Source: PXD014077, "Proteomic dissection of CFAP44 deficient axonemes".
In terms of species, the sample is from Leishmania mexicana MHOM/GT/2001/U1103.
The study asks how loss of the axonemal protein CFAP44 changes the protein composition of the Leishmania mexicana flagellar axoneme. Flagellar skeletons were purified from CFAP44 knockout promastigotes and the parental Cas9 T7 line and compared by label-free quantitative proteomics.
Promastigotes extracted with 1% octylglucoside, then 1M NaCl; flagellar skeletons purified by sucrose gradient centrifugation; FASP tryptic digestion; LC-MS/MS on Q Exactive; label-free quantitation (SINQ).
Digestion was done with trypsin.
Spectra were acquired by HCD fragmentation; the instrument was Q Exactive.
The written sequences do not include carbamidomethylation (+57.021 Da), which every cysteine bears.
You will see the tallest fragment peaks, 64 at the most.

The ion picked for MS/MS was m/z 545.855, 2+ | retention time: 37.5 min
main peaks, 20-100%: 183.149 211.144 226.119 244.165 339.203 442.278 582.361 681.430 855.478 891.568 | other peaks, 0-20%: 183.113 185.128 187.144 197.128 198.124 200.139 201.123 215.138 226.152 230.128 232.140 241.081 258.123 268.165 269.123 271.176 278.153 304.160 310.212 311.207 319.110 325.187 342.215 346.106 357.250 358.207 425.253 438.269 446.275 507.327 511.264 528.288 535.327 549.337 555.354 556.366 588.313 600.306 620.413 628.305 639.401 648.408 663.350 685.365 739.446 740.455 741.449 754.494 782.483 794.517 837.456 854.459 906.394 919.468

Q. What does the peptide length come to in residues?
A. Peptide length = 10 residues.

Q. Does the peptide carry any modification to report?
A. No reportable modification.

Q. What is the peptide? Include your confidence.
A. AKPLVPQLPK
P(correct): 0.99

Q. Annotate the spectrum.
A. 244.165 y2, 357.250 y3, 582.361 y5, 681.430 y6, 794.517 y7, 891.568 y8, 200.139 b2, 183.113 b2-NH3, 310.212 internal PLV, 325.187 internal VPQ, 339.203 internal PQL, 438.269 internal LVPQ, 535.327 internal PLVPQ, 648.408 internal PLVPQL

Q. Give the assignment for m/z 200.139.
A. Ion: b2. m/z: 200.139. Corresponds to the first 2 residues (AK), charge 1+.

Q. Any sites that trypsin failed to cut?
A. None present.

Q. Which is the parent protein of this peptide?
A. Paraflagellar rod protein (LMXM_07_0310, E9AL41), residues 19 to 28.